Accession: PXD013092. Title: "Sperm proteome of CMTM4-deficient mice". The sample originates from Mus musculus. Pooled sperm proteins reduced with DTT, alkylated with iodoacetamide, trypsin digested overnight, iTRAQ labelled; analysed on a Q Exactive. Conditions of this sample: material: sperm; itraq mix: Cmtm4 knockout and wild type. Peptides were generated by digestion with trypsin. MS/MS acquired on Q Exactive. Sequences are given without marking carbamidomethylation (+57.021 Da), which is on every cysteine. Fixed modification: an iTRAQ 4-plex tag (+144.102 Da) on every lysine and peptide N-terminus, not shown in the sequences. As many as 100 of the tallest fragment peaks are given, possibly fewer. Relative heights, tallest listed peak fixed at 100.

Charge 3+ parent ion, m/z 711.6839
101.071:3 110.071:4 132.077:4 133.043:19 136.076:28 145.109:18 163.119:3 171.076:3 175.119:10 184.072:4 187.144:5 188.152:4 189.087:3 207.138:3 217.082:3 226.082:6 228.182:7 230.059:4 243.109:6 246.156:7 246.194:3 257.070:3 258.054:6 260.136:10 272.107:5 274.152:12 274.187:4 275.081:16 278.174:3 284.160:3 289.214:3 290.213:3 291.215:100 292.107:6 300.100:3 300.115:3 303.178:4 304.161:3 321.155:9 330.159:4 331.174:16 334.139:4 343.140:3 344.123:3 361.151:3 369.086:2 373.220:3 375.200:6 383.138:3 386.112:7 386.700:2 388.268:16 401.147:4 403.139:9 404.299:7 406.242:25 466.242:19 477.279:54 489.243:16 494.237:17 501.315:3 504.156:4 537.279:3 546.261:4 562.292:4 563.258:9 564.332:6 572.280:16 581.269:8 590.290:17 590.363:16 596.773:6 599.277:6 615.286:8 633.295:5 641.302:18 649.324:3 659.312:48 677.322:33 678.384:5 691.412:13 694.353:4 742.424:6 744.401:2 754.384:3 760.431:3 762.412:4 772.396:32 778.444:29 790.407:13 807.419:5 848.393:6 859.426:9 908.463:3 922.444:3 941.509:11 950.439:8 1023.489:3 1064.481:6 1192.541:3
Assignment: ETNTSICNQYSTIADK (very strong, 99%)
Mods: only the fixed ones
Chemical formula: C83[13C]6H145N23[15N]2O33S
Precursor mass error: -0.0 ppm
Intensity explained: 59%
Cleavages seen: 15 of 15
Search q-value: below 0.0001
Taxon: Mus musculus
Neutral mass: 2132.030 Da
Assigned peaks: 291.215 is y1, 406.242 is y2, 477.279 is y3, 590.363 is y4, 691.412 is y5, 778.444 is y6, 941.509 is y7, 274.152 is b1, 375.200 is b2, 489.243 is b3, 590.290 is b4, 677.322 is b5, 790.407 is b6, 950.439 is b7, 1064.481 is b8, 1192.541 is b9, 274.187 is y1-NH3, 760.431 is y6-H2O, 572.280 is b4-H2O, 659.312 is b5-H2O, 246.156 is a1, 562.292 is a4, 649.324 is a5, 762.412 is a6, 922.444 is a7, 171.076 is int TS-H2O, 189.087 is int TS, 243.109 is int NQ, 275.081 is int CN, 403.139 is int CNQ, 101.071 is imm. Q, 133.043 is imm. C(cam), 136.076 is imm. Y, 145.109 is cleaved tag